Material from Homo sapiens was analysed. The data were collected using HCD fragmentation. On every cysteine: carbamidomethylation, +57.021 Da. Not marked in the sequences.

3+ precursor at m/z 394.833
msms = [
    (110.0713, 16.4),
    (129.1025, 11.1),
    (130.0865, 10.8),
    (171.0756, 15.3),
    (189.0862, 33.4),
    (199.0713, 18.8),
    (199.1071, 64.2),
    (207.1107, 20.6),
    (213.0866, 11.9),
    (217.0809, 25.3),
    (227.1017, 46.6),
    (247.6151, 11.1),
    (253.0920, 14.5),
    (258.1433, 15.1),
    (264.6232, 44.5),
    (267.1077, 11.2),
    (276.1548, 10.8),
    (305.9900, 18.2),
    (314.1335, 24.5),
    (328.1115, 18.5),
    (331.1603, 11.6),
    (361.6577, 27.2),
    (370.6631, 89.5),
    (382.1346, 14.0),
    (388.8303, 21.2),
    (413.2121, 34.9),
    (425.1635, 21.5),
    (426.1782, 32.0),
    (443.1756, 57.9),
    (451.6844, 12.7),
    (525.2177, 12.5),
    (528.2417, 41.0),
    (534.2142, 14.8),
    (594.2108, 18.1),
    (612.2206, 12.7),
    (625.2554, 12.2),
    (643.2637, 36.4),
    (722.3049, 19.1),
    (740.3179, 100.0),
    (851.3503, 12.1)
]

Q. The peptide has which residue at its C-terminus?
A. K, that is, lysine.

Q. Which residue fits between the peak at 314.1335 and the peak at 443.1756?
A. Observed difference: 129.0421. Matching residue: glutamate (E). Residue mass: 129.0426.

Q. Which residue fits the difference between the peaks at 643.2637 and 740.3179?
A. Subtraction gives 97.0542, which matches the residue mass of proline (P) (97.0528).

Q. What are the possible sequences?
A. PESEPDDHEK
ID confidence: 99%
Could also be: n/a

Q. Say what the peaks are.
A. 740.3179: y6 | 370.6631: y6++ | 199.1071: a2 | 443.1756: b4 | 227.1017: b2 | 264.6232: y4++ | 528.2417: y4 | 643.2637: y5 | 413.2121: y3 | 189.0862: internal ES-CO | 426.1782: y7-H2O++ | 361.6577: y6-H2O++ | 217.0809: internal ES | 314.1335: b3 | 425.1635: b4-H2O | 388.8303: parent-H2O+++ | 207.1107: y3++ | 722.3049: y6-H2O | 199.0713: internal ES-H2O | 328.1115: internal PDD | 594.2108: internal PDDHE | 110.0713: imm H | 258.1433: y2-H2O | 534.2142: y9-H2O++ | 253.0920: internal DH | 382.1346: internal DHE | 625.2554: y5-H2O | 851.3503: y7-H2O | 213.0866: internal PD | 267.1077: internal HE | 129.1025: y1-H2O | 130.0865: y1-NH3 | 276.1548: y2

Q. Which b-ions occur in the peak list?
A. b2, b3 and b4.

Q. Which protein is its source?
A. Intron Large complex component GCFC2 (GCFC2, P16383), residues 178 to 187.